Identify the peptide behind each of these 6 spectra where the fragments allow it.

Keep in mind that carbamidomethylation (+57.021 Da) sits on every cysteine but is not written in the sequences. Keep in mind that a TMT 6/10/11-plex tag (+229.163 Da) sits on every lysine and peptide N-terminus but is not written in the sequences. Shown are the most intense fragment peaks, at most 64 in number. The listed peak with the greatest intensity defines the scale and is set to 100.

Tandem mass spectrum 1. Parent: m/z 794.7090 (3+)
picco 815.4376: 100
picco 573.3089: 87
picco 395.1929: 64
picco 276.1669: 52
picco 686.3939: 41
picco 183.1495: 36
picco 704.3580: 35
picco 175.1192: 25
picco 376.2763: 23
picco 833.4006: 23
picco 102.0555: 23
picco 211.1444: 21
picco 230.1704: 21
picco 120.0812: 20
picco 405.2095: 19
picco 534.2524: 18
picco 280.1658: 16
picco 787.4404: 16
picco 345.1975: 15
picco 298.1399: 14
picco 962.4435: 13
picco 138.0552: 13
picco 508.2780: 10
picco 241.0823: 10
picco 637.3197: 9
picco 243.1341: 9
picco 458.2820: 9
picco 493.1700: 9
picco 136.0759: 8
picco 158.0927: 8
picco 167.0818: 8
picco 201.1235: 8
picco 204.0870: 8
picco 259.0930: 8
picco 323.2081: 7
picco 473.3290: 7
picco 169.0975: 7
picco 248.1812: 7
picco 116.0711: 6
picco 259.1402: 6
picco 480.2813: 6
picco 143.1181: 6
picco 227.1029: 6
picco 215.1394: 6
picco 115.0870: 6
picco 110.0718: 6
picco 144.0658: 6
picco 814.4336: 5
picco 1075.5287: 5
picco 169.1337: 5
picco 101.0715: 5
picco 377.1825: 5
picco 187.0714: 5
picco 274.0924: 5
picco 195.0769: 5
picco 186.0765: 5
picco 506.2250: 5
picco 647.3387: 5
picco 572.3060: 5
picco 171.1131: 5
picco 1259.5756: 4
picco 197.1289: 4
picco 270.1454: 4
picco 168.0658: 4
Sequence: unidentified

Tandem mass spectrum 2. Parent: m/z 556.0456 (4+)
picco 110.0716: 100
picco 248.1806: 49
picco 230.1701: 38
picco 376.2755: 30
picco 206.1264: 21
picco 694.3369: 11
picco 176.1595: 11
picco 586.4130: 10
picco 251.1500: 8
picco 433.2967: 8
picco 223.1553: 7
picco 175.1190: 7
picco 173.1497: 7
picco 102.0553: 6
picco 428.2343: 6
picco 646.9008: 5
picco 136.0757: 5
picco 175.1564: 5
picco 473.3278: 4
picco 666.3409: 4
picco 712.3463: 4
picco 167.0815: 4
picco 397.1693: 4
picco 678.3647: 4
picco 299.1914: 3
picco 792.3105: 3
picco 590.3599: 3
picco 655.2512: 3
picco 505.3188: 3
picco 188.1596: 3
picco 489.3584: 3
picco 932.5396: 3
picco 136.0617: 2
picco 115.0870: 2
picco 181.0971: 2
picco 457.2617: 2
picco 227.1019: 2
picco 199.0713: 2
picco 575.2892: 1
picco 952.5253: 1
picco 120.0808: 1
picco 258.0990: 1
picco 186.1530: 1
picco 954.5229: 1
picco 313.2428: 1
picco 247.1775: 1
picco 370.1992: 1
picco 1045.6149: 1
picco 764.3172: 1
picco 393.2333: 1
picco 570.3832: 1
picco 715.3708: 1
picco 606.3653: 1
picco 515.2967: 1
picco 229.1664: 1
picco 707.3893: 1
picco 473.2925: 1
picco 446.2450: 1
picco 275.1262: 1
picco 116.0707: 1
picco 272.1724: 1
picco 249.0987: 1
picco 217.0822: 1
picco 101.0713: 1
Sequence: no peptide assigned

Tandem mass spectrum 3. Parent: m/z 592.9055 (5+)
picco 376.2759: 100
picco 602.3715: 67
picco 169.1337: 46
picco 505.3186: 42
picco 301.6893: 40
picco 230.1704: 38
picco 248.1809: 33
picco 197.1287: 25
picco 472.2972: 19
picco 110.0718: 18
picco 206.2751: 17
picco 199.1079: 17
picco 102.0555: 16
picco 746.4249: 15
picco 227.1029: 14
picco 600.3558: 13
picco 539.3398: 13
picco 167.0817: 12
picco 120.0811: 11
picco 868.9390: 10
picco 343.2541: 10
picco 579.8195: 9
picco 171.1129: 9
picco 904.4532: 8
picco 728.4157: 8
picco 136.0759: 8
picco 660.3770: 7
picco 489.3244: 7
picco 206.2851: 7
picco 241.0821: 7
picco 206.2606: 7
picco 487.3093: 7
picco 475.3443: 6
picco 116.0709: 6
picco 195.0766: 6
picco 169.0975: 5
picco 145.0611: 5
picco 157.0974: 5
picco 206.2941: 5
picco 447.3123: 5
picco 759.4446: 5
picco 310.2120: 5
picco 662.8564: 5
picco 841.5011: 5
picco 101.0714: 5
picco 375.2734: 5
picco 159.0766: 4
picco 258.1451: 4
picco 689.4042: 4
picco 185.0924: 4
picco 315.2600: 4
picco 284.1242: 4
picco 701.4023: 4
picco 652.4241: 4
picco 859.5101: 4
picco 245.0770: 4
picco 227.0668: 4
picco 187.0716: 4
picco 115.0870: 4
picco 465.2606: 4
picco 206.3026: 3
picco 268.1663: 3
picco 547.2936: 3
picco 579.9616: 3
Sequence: LEQTSVRDPS(+79.97)PEADAPVLGSPEK - 0.90; or LEQTS(+79.97)VRDPSPEADAPVLGSPEK - 0.05
Assignments (top candidate):
picco 376.2759: 100 "y1"
picco 602.3715: 67 "y3"
picco 169.1337: 46 "int PV-28"
picco 505.3186: 42 "y2"
picco 301.6893: 40 "y3^2"
picco 230.1704: 38 "tag ion"
picco 248.1809: 33 "?"
picco 197.1287: 25 "int PV"
picco 472.2972: 19 "b2"
picco 110.0718: 18 "?"
picco 206.2751: 17 "?"
picco 199.1079: 17 "int PE-28"
picco 102.0555: 16 "Imm-E"
picco 746.4249: 15 "y5"
picco 227.1029: 14 "int PE"
picco 600.3558: 13 "b3"
picco 539.3398: 13 "?"
picco 167.0817: 12 "int SP-18"
picco 120.0811: 11 "?"
picco 868.9390: 10 "b14-98^2"
picco 343.2541: 10 "b1"
picco 579.8195: 9 "b8^2"
picco 171.1129: 9 "int LG"
picco 904.4532: 8 "b15-98^2"
picco 728.4157: 8 "y5-18"
picco 136.0759: 8 "?"
picco 660.3770: 7 "?"
picco 489.3244: 7 "?"
picco 206.2851: 7 "?"
picco 241.0821: 7 "?"
picco 206.2606: 7 "?"
picco 487.3093: 7 "y2-18"
picco 475.3443: 6 "?"
picco 116.0709: 6 "?"
picco 195.0766: 6 "?"
picco 169.0975: 5 "int AP"
picco 145.0611: 5 "int GS"
picco 157.0974: 5 "int SP-28"
picco 206.2941: 5 "?"
picco 447.3123: 5 "?"
picco 759.4446: 5 "?"
picco 310.2120: 5 "int PVL"
picco 662.8564: 5 "b10-98^2"
picco 841.5011: 5 "y6-18"
picco 101.0714: 5 "Imm-Q"
picco 375.2734: 5 "?"
picco 159.0766: 4 "int AD-28"
picco 258.1451: 4 "int LGS"
picco 689.4042: 4 "y4"
picco 185.0924: 4 "int SP"
picco 315.2600: 4 "a1"
picco 284.1242: 4 "int DAP"
picco 701.4023: 4 "b4"
picco 652.4241: 4 "?"
picco 859.5101: 4 "y6"
picco 245.0770: 4 "?"
picco 227.0668: 4 "?"
picco 187.0716: 4 "int AD"
picco 115.0870: 4 "?"
picco 465.2606: 4 "?"
picco 206.3026: 3 "?"
picco 268.1663: 3 "int APV"
picco 547.2936: 3 "?"
picco 579.9616: 3 "?"

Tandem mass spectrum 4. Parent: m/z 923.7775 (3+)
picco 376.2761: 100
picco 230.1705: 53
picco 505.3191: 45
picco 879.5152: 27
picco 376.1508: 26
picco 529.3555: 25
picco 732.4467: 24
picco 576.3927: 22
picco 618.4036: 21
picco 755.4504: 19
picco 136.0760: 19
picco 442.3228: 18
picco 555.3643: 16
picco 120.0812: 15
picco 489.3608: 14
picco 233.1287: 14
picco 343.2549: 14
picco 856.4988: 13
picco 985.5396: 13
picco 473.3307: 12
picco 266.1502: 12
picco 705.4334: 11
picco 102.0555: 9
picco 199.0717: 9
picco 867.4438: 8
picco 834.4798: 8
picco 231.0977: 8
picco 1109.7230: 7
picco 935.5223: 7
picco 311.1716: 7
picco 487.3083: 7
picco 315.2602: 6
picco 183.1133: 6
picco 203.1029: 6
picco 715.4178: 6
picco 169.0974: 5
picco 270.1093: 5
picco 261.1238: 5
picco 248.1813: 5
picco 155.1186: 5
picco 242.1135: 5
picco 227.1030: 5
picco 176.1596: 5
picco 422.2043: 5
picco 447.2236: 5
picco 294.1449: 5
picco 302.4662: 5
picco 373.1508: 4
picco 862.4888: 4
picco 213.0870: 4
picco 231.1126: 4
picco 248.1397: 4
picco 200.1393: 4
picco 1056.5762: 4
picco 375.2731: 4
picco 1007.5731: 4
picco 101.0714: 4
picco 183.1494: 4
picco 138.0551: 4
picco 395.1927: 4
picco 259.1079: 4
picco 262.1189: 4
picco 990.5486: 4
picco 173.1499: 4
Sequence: unknown

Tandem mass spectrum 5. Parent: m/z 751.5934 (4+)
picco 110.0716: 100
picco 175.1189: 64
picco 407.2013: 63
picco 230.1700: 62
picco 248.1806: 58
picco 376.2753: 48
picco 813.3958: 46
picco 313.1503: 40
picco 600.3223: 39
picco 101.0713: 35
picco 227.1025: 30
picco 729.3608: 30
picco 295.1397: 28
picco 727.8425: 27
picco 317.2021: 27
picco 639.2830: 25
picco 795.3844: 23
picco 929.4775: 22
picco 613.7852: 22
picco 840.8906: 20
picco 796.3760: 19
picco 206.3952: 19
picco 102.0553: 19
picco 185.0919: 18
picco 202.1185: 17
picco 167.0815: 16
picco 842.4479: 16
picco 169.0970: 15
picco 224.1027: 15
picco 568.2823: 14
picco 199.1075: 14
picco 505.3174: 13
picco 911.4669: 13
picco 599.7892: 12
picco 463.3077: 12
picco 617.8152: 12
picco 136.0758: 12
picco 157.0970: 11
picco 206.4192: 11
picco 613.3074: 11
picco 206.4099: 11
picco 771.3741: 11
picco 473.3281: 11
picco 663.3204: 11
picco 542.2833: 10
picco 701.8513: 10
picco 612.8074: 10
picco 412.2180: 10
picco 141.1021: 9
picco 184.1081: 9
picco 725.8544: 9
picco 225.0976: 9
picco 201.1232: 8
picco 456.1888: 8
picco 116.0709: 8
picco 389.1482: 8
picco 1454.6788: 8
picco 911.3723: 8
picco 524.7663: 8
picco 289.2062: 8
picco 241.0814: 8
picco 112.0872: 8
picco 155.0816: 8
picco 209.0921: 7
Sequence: not identified

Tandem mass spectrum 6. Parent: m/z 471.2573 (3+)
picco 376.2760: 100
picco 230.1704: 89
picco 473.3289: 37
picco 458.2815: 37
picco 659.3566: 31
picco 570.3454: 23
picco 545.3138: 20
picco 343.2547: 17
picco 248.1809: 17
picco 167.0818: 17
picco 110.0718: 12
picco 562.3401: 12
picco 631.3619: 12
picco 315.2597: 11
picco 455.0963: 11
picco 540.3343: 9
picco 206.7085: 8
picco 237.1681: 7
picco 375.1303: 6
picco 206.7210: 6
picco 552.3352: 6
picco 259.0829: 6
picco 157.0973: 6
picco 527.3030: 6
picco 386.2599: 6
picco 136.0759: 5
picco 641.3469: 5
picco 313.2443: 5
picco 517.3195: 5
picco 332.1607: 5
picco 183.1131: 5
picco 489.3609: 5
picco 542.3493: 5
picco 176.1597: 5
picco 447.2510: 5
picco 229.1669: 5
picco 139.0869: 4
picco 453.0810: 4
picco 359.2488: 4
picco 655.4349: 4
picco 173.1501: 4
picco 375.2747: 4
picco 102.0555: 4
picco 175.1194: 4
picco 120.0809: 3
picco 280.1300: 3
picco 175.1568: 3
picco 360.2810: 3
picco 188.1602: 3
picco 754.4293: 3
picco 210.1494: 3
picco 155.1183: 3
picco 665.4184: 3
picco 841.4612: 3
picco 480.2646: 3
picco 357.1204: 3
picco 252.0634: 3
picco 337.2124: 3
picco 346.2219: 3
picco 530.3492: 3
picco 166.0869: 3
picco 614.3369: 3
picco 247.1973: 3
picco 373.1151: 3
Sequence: IDSNIS(+79.97)PK - 0.90
Assignments:
picco 376.2760: 100 "y1"
picco 230.1704: 89 "tag ion"
picco 473.3289: 37 "y2"
picco 458.2815: 37 "b2"
picco 659.3566: 31 "b4"
picco 570.3454: 23 "?"
picco 545.3138: 20 "b3"
picco 343.2547: 17 "b1"
picco 248.1809: 17 "?"
picco 167.0818: 17 "?"
picco 110.0718: 12 "?"
picco 562.3401: 12 "?"
picco 631.3619: 12 "a4"
picco 315.2597: 11 "a1"
picco 455.0963: 11 "?"
picco 540.3343: 9 "?"
picco 206.7085: 8 "?"
picco 237.1681: 7 "y2^2"
picco 375.1303: 6 "?"
picco 206.7210: 6 "?"
picco 552.3352: 6 "?"
picco 259.0829: 6 "?"
picco 157.0973: 6 "?"
picco 527.3030: 6 "b3-18"
picco 386.2599: 6 "?"
picco 136.0759: 5 "?"
picco 641.3469: 5 "b4-18"
picco 313.2443: 5 "?"
picco 517.3195: 5 "a3"
picco 332.1607: 5 "?"
picco 183.1131: 5 "?"
picco 489.3609: 5 "?"
picco 542.3493: 5 "y3-98"
picco 176.1597: 5 "?"
picco 447.2510: 5 "?"
picco 229.1669: 5 "?"
picco 139.0869: 4 "?"
picco 453.0810: 4 "?"
picco 359.2488: 4 "y1-17"
picco 655.4349: 4 "y4-98"
picco 173.1501: 4 "?"
picco 375.2747: 4 "?"
picco 102.0555: 4 "?"
picco 175.1194: 4 "?"
picco 120.0809: 3 "?"
picco 280.1300: 3 "?"
picco 175.1568: 3 "?"
picco 360.2810: 3 "?"
picco 188.1602: 3 "?"
picco 754.4293: 3 "b5-18"
picco 210.1494: 3 "?"
picco 155.1183: 3 "?"
picco 665.4184: 3 "?"
picco 841.4612: 3 "b6-98"
picco 480.2646: 3 "?"
picco 357.1204: 3 "?"
picco 252.0634: 3 "?"
picco 337.2124: 3 "?"
picco 346.2219: 3 "?"
picco 530.3492: 3 "?"
picco 166.0869: 3 "?"
picco 614.3369: 3 "?"
picco 247.1973: 3 "?"
picco 373.1151: 3 "?"

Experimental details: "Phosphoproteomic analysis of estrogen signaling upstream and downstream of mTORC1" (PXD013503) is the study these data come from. Sampled organism(s): Homo sapiens. For these measurements the instrument was Q Exactive.